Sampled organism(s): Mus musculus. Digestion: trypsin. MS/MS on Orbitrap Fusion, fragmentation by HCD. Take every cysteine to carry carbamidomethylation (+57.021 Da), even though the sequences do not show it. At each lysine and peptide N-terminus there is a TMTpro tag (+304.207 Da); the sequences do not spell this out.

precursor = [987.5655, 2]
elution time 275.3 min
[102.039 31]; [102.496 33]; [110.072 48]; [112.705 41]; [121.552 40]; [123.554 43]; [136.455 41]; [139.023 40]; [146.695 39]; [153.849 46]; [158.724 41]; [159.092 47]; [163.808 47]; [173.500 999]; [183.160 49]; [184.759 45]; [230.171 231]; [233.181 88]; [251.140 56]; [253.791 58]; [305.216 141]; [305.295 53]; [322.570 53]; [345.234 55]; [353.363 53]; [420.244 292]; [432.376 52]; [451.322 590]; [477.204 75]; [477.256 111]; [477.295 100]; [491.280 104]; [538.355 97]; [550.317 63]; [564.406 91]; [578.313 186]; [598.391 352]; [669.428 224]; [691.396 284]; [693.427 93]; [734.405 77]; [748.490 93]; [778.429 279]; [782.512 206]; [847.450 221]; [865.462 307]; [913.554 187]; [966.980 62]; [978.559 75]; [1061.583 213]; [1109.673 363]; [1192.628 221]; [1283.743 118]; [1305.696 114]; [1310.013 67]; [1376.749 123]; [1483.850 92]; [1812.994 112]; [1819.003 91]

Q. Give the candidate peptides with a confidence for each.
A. DASLSSPVMLAFK (confidence 0.99)

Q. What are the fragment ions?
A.
305.22,whole tag
420.24,b1
451.32,y1
491.28,b2
550.32,a3
578.31,b3
598.39,y2
669.43,y3
691.40,b4
778.43,b5
782.51,y4
847.45,b6-H2O
865.46,b6
913.55,y5
978.56,p-H2O++
1061.58,b8
1109.67,y7
1192.63,b9
1283.74,y9
1376.75,b11
1483.85,y11

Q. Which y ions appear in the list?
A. y1, y2, y3, y4, y5, y7, y9 and y11.

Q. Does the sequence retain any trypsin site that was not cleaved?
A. No.